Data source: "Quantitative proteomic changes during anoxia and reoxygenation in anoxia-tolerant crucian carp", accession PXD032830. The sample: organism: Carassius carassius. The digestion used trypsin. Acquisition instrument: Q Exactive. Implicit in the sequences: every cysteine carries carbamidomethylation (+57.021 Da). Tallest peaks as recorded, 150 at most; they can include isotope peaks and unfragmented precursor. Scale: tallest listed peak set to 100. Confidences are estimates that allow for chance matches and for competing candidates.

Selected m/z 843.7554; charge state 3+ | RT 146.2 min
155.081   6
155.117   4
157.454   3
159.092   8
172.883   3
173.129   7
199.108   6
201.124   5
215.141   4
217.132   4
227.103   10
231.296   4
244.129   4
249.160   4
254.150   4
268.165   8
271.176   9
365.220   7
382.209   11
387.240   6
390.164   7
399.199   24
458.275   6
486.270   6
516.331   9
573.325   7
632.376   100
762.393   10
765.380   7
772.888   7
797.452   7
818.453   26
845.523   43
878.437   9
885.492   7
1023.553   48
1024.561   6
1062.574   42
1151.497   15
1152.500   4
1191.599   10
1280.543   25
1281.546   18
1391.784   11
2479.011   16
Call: RVFIMDNCDELIPEYLNFIK [fairly high]
Error: +0.0 ppm; Matched intensity: 25%; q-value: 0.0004; Precursor neutral mass: 2528.244 Da; Stretches of unproven order: R1-I4, M5-D6, N7-D9, P13-E14, Y15-K20
Fragment ions:
797.452  y6
1023.553  y8
516.331  b4
762.393  b6
1151.497  b9
1280.543  b10
390.164  int PEY
1024.561  y8 M+1
1152.500  b9 M+1
1281.546  b10 M+1